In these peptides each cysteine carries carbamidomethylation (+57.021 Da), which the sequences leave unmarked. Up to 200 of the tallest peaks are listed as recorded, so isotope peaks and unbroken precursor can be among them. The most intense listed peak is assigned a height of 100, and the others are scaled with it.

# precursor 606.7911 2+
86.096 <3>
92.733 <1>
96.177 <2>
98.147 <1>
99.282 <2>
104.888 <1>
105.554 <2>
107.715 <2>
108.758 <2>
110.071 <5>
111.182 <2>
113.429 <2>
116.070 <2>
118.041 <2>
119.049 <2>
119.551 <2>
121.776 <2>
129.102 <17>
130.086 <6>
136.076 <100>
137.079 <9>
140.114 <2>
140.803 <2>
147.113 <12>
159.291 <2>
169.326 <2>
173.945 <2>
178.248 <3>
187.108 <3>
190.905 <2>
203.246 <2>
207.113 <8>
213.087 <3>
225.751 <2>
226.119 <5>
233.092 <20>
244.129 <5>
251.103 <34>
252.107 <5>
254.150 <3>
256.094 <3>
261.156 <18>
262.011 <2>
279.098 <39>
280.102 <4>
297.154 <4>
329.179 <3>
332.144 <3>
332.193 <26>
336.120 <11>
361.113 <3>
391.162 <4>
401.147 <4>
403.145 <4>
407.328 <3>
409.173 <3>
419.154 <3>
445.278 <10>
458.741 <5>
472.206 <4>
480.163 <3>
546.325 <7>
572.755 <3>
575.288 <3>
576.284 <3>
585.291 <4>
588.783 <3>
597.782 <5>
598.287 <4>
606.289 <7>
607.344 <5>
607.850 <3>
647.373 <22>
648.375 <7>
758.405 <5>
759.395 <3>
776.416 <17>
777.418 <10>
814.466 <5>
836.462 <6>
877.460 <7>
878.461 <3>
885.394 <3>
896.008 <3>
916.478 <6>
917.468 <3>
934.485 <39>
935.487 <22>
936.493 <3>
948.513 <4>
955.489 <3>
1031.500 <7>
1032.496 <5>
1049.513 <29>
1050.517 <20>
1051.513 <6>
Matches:
#1 YDGTETTIANK	0.99
Calculated mass: 1211.5670 Da | Precursor mass error: +0.5 ppm | Explained intensity: 74% | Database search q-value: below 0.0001 | Observed mass: 1211.568 Da
Annotated peaks: [(147.113, "y1"), (261.156, "y2"), (332.193, "y3"), (445.278, "y4"), (546.325, "y5"), (647.373, "y6"), (776.416, "y7"), (877.460, "y8"), (934.485, "y9"), (1049.513, "y10"), (279.098, "b2"), (336.120, "b3"), (129.102, "y1-H2O"), (130.086, "y1-NH3"), (244.129, "y2-NH3"), (758.405, "y7-H2O"), (759.395, "y7-NH3"), (916.478, "y9-H2O"), (458.741, "y9-H2O++"), (1031.500, "y10-H2O"), (419.154, "b4-H2O"), (251.103, "a2"), (597.782, "precursor-H2O++"), (332.144, "int. TET"), (403.145, "int. DGTE"), (86.096, "imm(L/I)"), (136.076, "imm(Y)"), (137.079, "imm(Y) isotope"), (252.107, "a2 isotope"), (280.102, "b2 isotope"), (598.287, "precursor-H2O++ isotope"), (648.375, "y6 isotope"), (777.418, "y7 isotope"), (878.461, "y8 isotope"), (935.487, "y9 isotope"), (936.493, "y9 2nd isotope"), (1032.496, "y10-H2O isotope"), (1050.517, "y10 isotope"), (1051.513, "y10 2nd isotope")]

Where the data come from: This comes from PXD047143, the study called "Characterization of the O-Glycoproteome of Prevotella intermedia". Derived from Prevotella intermedia ATCC 25611 = DSM 20706. The sample: strain: ATCC 25611. Proteins were digested with trypsin. What were the spectra measured on? Orbitrap Fusion Lumos.